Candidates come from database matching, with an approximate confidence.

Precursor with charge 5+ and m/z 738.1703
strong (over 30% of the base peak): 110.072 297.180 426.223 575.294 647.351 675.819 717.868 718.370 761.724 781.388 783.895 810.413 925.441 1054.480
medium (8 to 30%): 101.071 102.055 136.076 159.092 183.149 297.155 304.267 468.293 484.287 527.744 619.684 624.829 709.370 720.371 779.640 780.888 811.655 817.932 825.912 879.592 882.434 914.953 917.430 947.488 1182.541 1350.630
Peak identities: 484.287 = y4, 647.351 = y5, 810.413 = y6, 925.441 = y7, 1054.480 = y8, 527.744 = y8++, 1182.541 = y9, 1350.630 = y11, 675.819 = y11++, 780.888 = y13++, 709.370 = b18+++, 297.155 = PAQ internal, 101.071 = imm. Q, 102.055 = imm. E, 110.072 = imm. H, 136.076 = imm. Y, 159.092 = imm. W, 781.388 = y13++ iso1
Peptide matches:
- LALEQQQWLHAHHPLHSVPLPAQEDYYSHLK isolated at M+1 - very low
- LALEQQ[Deamidated]QWLHAHHPLHSVPLPAQEDYYSHLK - very low
- LALEQQQ[Deamidated]WLHAHHPLHSVPLPAQEDYYSHLK - very low
- LALEQ[Deamidated]QQWLHAHHPLHSVPLPAQEDYYSHLK - very low
From protein: Atrophin-1 (ATN1, P54259)
Location: 1153-1183

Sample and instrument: Biological source: Homo sapiens. Experimental condition: strain: U2OS; material: cells; extract: SUMO-modified peptides enriched; method: Q Exactive HF, fractionated; fraction: fraction 6. Digestion enzyme: trypsin. Peptide fragmentation: HCD.